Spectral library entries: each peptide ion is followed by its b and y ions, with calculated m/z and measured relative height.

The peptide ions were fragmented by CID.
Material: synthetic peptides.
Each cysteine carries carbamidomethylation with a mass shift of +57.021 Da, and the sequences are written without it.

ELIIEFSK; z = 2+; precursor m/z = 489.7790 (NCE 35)
147.113	8	y1+
234.145	76	y2+
243.134	86	b2+
255.632	1	y4++
312.174	6	y5++
356.218	50	b3+
368.716	205	y6++
381.213	261	y3+
425.258	3	y7++
469.302	12	b4+
510.256	999	y4+
598.345	5	b5+
623.340	519	y5+
736.424	151	y6+
745.413	2	b6+
832.445	4	b7+
849.508	3	y7+

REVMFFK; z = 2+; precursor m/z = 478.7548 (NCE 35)
147.113	117	y1+
286.151	26	b2+
294.181	234	y2+
332.168	4	b5++
385.219	45	b3+
400.704	2	y6++
441.250	94	y3+
516.260	238	b4+
572.290	36	y4+
663.328	963	b5+
671.359	34	y5+
800.401	32	y6+
810.397	999	b6+

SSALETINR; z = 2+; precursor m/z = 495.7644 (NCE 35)
175.071	116	b2+
175.119	116	y1+
246.108	238	b3+
289.162	254	y2+
316.672	6	y5++
359.193	348	b4+
373.214	21	y6++
402.246	249	y3+
408.732	224	y7++
452.248	70	y8++
488.235	341	b5+
503.294	647	y4+
589.283	110	b6+
632.336	999	y5+
702.367	81	b7+
745.420	366	y6+
816.410	314	b8+
816.457	314	y7+
903.489	2	y8+